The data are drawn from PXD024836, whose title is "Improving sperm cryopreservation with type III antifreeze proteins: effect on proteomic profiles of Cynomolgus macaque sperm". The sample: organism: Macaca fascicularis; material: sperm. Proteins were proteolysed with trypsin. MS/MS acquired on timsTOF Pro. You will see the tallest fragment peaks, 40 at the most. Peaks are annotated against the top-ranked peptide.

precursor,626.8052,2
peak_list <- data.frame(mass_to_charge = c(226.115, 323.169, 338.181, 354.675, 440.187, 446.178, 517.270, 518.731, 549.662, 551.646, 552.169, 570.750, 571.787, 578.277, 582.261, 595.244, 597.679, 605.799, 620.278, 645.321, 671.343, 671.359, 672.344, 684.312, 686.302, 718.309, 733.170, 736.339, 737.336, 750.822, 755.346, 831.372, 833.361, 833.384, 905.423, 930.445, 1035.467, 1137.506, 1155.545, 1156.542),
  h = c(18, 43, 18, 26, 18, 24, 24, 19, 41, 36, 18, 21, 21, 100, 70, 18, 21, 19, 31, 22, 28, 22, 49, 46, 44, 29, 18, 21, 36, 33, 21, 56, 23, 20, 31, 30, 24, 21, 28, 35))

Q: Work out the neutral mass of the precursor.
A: That works out to 1251.596 Da: (m/z − 1.00728) × 2.

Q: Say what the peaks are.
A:
517.270	y5+
671.359	y7+
831.372	y8+
930.445	y9+
1155.545	y11+
578.277	y11++
323.169	b3+
582.261	b5+
736.339	b7+
833.384	b8+
1035.467	b10+
718.309	b7-H2O+
226.115	int. GPA
1156.542	y11+ 13C

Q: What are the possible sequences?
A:
1. PPQVC(cam)PGPAMAK	confident, 99%

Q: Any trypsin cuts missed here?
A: No, none.

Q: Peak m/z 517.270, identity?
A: Peak at m/z 517.270, assigned y5+: the last 5 residues (PAMAK), charge 1+.

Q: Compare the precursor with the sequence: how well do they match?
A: The m/z should be 626.8125 in theory, so the error is -11.6 ppm.